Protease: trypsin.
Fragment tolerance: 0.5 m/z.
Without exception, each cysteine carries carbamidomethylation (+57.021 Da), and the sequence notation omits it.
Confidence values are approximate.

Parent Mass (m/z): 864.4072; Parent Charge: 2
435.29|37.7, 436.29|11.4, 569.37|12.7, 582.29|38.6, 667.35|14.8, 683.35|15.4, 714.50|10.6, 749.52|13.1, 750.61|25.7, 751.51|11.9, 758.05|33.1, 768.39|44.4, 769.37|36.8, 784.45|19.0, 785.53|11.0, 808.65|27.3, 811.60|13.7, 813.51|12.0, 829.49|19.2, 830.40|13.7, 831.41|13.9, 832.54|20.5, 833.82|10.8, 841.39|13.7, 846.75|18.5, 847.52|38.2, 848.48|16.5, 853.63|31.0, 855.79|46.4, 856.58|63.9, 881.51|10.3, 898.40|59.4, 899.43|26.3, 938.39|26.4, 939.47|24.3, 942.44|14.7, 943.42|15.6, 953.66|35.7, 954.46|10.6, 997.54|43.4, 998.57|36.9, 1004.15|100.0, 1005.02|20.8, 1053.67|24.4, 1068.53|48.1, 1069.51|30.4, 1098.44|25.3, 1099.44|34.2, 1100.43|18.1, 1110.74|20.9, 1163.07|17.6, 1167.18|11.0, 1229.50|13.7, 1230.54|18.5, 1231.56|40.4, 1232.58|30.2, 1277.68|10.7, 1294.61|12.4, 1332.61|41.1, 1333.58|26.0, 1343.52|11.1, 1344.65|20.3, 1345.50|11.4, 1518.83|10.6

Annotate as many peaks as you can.
667.35 = y6 | 768.39 = y7 +T | 881.51 = y8 +I | 938.39 = y9 +G | 1098.44 = y10 +C | 1229.50 = y11 +M | 1343.52 = y12 +N | 847.52 = b8 | 829.49 = b8-H2O | 942.44 = b9-H2O | 943.42 = b9-NH3 | 855.79 = parent-H2O(2+) | 848.48 = b8 13C

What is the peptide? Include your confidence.
TLGLNMCGITNDGFSK
ID confidence: secure
Next best: n/a